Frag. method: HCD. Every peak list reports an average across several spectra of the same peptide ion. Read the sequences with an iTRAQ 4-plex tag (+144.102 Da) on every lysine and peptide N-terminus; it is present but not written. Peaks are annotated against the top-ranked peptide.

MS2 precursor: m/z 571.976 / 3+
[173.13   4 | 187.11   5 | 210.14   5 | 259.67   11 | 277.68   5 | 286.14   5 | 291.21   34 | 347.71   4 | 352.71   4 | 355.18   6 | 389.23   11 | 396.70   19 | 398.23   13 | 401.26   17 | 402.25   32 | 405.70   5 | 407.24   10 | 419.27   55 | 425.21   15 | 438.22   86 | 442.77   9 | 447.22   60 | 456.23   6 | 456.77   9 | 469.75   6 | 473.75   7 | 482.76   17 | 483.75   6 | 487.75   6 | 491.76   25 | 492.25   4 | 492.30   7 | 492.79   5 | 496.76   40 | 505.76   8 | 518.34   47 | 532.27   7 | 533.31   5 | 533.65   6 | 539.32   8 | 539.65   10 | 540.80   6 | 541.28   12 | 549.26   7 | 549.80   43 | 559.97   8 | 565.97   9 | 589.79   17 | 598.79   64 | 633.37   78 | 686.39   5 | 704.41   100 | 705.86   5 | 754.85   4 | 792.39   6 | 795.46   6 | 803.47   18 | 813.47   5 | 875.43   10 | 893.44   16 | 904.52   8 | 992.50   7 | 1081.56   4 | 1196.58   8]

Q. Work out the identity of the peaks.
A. y1 +K 291.21; y2 +Q 419.27; y2^2 210.14; y3 +V 518.34; y3^2 259.67; y4 +D 633.37; y5 +A 704.41; y5^2 352.71; y6 +V 803.47; y7 +T 904.52; b5^2 355.18; b6^2 +T 405.70; b7^2 +T 456.23; b8^2 +V 505.76; b9 +A 1081.56; b9^2 541.28; b10 +D 1196.58; b10^2 598.79; y2-18 401.26; y5-18 686.39; b4-98^2 277.68; b6-18 792.39; b6-18^2 396.70; b7-98 813.47; b7-18 893.44; b7-98^2 407.24; b7-18^2 447.22; b8-18 992.50; b8-98^2 456.77; b8-18^2 496.76; b9-18^2 532.27; b10-98^2 549.80; b10-18^2 589.79; parent-98^3 539.32; parent-18^3 565.97; int. VAD 286.14; parent-98^3 13C 539.65

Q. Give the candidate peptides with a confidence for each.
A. {"RLS(ph)AGTTVADVQK": "very strong, 98%"}

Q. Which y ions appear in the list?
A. y1, y2, y3, y4, y5, y6 and y7.

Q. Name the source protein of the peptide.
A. Pleckstrin homology-like domain family B member 2 (Phldb2, Q8K1N2), residues 463 to 475.

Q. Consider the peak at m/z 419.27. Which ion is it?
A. Ion: y2. m/z: 419.27. Corresponds to the last 2 residues (QK), charge 1+.

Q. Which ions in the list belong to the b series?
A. b5, b6, b7, b8, b9 and b10.